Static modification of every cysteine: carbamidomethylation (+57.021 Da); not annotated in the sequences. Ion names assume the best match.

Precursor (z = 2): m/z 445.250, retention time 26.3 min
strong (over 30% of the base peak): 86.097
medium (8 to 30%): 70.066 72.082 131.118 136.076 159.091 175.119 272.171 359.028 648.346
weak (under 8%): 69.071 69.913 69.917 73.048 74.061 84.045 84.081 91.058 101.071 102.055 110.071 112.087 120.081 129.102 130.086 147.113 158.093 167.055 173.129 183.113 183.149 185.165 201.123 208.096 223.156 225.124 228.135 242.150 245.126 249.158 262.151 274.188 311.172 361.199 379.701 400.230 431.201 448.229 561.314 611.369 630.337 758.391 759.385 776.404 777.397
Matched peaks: 175.119 -> y1 +R, 262.151 -> y2 +S, 448.229 -> y3 +W, 561.314 -> y4 +I, 648.346 -> y5 +S, 776.404 -> y6 +Q, 242.150 -> b2 +IQ, 158.093 -> y1-NH3, 245.126 -> y2-NH3, 431.201 -> y3-NH3, 630.337 -> y5-H2O, 758.391 -> y6-H2O, 759.385 -> y6-NH3, 379.701 -> y6-H2O++, 225.124 -> b2-NH3, 311.172 -> b3-H2O, 173.129 -> internal SI-CO, 183.113 -> internal SI-H2O, 201.123 -> internal SI, 84.045 -> immonium Q-NH3, 86.097 -> immonium L/I, 101.071 -> immonium Q, 112.087 -> immonium R-NH3, 159.091 -> immonium W
Top candidate: IQSIWSR
Estimated confidence: firm
Mods: none
Chemical formula: C40H64N12O11
Monoisotopic mass: 888.4818 Da
Share of listed intensity explained: 59%
Cleavages seen: 6 of 6
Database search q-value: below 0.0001
Neutral mass: 888.485 Da

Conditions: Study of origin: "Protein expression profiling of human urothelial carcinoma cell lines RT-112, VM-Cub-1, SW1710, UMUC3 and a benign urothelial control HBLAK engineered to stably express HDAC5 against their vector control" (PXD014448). The analysed material came from Homo sapiens. Conditions of this sample: strain: UM-UC-3; material: cultured cells; genotype: HDAC5 overexpression (lentiviral); health: urothelial carcinoma; medium: DMEM GlutaMAX with 10% fetal calf serum. The digesting enzyme was trypsin. How were the spectra acquired? On Q Exactive, using HCD.